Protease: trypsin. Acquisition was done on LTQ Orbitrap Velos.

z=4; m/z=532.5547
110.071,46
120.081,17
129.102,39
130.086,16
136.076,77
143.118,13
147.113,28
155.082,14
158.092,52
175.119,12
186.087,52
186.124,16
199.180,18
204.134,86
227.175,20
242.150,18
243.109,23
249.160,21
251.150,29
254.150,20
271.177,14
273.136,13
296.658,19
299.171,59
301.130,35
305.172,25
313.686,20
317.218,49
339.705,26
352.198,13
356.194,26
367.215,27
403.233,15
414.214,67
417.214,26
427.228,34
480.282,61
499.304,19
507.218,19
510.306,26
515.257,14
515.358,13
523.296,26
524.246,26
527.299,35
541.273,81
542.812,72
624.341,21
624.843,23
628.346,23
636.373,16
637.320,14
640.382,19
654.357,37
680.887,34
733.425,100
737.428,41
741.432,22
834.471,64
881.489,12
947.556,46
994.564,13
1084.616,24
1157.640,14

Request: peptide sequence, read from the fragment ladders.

For the precursor at m/z 532.5547 in charge state 4+, the neutral mass is 2126.190 Da.

y series, read from the C-terminus, starting from water plus a proton (19.018):
y1 147.113: +128.095 = K
y2 204.134: +57.021 = G
y3 317.218: +113.084 = L/I
y4 480.282: +163.064 = Y
y? 636.373: +156.091 = possibly R, or G + V (order not shown)
y? 733.425: +97.052 = P
y? 834.471: +101.046 = T
y? 947.556: +113.085 = L/I
y? 1084.616: +137.060 = H
Interval from the last y ion to the full peptide (MH+): 1042.58 = an unresolved gap

b ions in order from the N-terminus, measured from a proton (1.007):
b2 186.087: +185.080 = possibly A + N, or G + Q (order not shown)
b3 299.171: +113.084 = L/I
b4 427.228: +128.057 = Q
b5 541.273: +114.045 = N
b6 654.357: +113.084 = L/I

Given the precursor mass, the b ion at 654.357 and the y ion at 1084.616 break bonds that are 389.23 apart: an unresolved gap

Partial sequence: [gap 185.080]LQNL[gap 389.23]HLTP[gap 156.091]YLGK. L is written for L/I.

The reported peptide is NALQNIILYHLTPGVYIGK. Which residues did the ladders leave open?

185.080 Da is NA, whose residues add up to 185.080.
389.23 Da is ILY, whose residues add up to 389.231.
156.091 Da is GV, whose residues add up to 156.090.
Peptide mass: 2126.189 Da (calculated).

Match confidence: high, 99%
Fragment matches: 147.11 y(1); 204.13 y(2); 317.22 y(3); 480.28 y(4); 636.37 y(6); 733.43 y(7); 367.22 y(7) 2+; 834.47 y(8); 947.56 y(9); 1084.62 y(10); 542.81 y(10) 2+; 624.34 y(11) 2+; 680.89 y(12) 2+; 737.43 y(13) 2+; 186.09 b(2); 299.17 b(3); 427.23 b(4); 541.27 b(5); 654.36 b(6); 129.10 y(1)-H2O; 130.09 y(1)-NH3; 186.12 y(2)-H2O; 524.25 b(5)-NH3; 158.09 a(2); 271.18 a(3); 155.08 int. PG; 199.18 int. II-CO; 227.18 int. II; 242.15 int. LQ; 243.11 int. QN; 251.15 int. HL; 254.15 int. PGV; 273.14 int. YH-CO; 301.13 int. YH; 352.20 int. HLT; 356.19 int. LQN; 414.21 int. LYH; 417.21 int. PGVY; 515.26 int. YHLT; 527.30 int. ILYH; 110.07 immonium H; 136.08 immonium Y; 624.84 y(11) 2+ isotope